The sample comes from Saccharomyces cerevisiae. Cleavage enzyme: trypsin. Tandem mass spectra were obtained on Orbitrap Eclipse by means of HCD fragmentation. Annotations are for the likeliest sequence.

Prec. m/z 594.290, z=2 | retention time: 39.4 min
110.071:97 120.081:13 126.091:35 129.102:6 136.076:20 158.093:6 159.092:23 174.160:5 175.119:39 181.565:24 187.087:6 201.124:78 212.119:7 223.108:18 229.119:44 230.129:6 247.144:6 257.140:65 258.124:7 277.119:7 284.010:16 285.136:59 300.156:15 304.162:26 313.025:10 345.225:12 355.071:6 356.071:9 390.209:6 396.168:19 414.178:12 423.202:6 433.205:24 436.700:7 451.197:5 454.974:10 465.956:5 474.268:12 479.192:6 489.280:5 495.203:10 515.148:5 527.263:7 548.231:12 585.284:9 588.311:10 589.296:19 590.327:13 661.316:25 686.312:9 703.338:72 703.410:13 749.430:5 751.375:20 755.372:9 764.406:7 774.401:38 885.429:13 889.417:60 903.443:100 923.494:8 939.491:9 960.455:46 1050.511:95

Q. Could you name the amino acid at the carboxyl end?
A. R, arginine.

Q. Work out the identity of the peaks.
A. 175.119 y1 | 304.162 y2 | 433.205 y3 | 548.231 y4 | 661.316 y5 | 774.401 y6 | 903.443 y7 | 1050.511 y8 | 285.136 b2 | 414.178 b3 | 527.263 b4 | 755.372 b6 | 158.093 y1-NH3 | 885.429 y7-H2O | 396.168 b3-H2O | 257.140 a2 | 585.284 precursor-H2O++ | 201.124 internal-LD-CO | 229.119 internal-LD | 277.119 internal-FE | 110.071 immonium H | 120.081 immonium F

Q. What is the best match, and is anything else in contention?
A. HFEILDEER (prob. 99%)

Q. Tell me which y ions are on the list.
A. y1, y2, y3, y4, y5, y6, y7 and y8.

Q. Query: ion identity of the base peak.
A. For m/z 903.443, the assignment is y7: the last 7 residues (EILDEER), charge 1+.